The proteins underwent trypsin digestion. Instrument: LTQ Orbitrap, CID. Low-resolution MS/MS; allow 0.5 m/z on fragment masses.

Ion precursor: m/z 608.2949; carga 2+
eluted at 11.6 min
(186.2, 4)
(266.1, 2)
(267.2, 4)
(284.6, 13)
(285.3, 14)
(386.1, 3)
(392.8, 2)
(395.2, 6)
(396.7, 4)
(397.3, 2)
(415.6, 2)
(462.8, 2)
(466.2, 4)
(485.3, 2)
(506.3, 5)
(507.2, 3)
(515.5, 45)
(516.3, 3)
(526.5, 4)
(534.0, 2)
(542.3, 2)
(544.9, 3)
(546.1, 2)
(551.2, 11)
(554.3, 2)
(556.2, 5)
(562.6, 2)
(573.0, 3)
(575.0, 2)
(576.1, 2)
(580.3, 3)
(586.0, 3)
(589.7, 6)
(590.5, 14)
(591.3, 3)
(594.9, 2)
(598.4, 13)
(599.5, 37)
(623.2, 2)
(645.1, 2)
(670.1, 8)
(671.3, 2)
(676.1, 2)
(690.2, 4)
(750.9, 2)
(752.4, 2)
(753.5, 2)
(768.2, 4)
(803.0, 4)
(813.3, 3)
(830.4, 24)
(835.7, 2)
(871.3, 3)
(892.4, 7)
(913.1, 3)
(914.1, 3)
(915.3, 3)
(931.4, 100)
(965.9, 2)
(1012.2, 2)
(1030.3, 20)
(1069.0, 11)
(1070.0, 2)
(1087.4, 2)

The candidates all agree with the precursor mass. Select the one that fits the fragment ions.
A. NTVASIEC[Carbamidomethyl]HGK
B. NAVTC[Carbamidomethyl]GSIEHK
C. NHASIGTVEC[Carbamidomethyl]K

NAVTC[Carbamidomethyl]GSIEHK, option B.

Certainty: 0.99
Ion assignments: {"186.2": "b2", "266.1": "y2-H2O", "285.3": "b3", "386.1": "b4", "395.2": "y3-H2O", "466.2": "y8++", "515.5": "y9++", "551.2": "y10++", "599.5": "prec-H2O++", "670.1": "y6", "690.2": "b7", "813.3": "y7-NH3", "830.4": "y7", "931.4": "y8", "1030.3": "y9"}